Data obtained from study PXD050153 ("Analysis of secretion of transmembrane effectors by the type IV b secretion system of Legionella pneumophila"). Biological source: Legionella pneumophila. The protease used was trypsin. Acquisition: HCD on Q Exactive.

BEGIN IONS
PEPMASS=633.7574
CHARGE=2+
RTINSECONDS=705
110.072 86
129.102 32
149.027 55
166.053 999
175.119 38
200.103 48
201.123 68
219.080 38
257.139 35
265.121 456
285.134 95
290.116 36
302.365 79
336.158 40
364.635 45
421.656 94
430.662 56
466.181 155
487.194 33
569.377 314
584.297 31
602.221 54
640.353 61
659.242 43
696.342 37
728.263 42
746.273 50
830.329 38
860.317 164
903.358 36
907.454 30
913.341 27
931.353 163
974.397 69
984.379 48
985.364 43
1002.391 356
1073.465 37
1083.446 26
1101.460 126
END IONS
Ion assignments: y1 +M(ox) = 166.053 | y2 +V = 265.121 | y3 +A = 336.158 | b2 +HF = 285.134 | b4 +SD = 487.194 | b5 +D = 602.221 | b6 +G = 659.242 | b7 +S = 746.273 | b8 +N = 860.317 | b8^2 = 430.662 | b9 +A = 931.353 | b9^2 = 466.181 | b10 +A = 1002.391 | b11 +V = 1101.460 | y2-64 = 201.123 | b7-18 = 728.263 | b7-18^2 = 364.635 | b8-18^2 = 421.656 | b9-18 = 913.341 | b10-18 = 984.379 | b10-17 = 985.364 | b11-18 = 1083.446 | a2 = 257.139 | a9 = 903.358 | a10 = 974.397 | a11 = 1073.465 | Imm-H = 110.072
Possible identities:
- HFSDDGSNAAVM(ox) (prob. 0.99)
Molecular formula: C51H75N15O21S | Calculated monoisotopic mass: 1265.4983 Da | Error: +1.6 ppm | Matched intensity: 80% | Cleavages seen: 9 of 11 | Precursor neutral mass: 1265.500 Da